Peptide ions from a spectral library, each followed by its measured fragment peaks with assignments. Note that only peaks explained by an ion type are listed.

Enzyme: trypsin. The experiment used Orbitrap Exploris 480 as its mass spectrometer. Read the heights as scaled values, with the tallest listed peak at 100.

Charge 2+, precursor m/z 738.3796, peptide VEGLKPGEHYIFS
110.0712	9	imm H
120.0806	6	imm F
136.0755	21	imm Y
201.1234	12	a2
229.1185	14	b2
233.1650	3	int. IF-CO
253.1186	7	y2
261.1599	2	int. IF
286.1399	15	b3
371.2288	7	a4
399.2234	4	b4
421.1833	4	int. PGEH
584.2457	11	int. PGEHY
697.3295	11	int. PGEHYI
810.4342	10	b8
919.5027	26	a9
929.4832	4	b9-H2O
947.4937	100	b9
949.4361	15	y8
1077.5345	6	y9
1082.5663	42	a10
1110.5570	69	b10
1195.6509	15	a11
1223.6392	18	b11
1247.6396	7	y11
1342.7085	2	a12
1370.7120	3	b12
Reliability: almost certain

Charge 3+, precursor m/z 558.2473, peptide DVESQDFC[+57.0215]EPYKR
120.0807	10	imm F
136.0757	6	imm Y
175.1190	26	y1
187.1077	100	a2
215.1028	17	b2
331.1248	6	int. SQD
563.3300	46	y4
692.3727	19	y5
720.8130	6	y11-H2O++
852.4027	47	y6
999.4709	47	y7
1114.4991	41	y8
1225.5258	28	y9-NH3
1242.5549	8	y9
1329.5889	23	y10
1458.6318	18	y11
Reliability: almost certain

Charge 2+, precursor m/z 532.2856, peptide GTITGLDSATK
129.1021	7	y1-H2O
130.0861	4	y1-NH3
141.0656	4	b2-H2O
147.1126	8	y1
159.0762	8	b2
248.1607	7	y2
254.1501	15	b3-H2O
319.1974	4	y3
373.2076	4	b4
406.2294	14	y4
521.2561	12	y5
634.3397	10	y6
673.3481	4	y7-H2O
691.3610	61	y7
774.3975	9	y8-H2O
792.4082	100	y8
887.4821	5	y9-H2O
905.4929	15	y9
Reliability: almost certain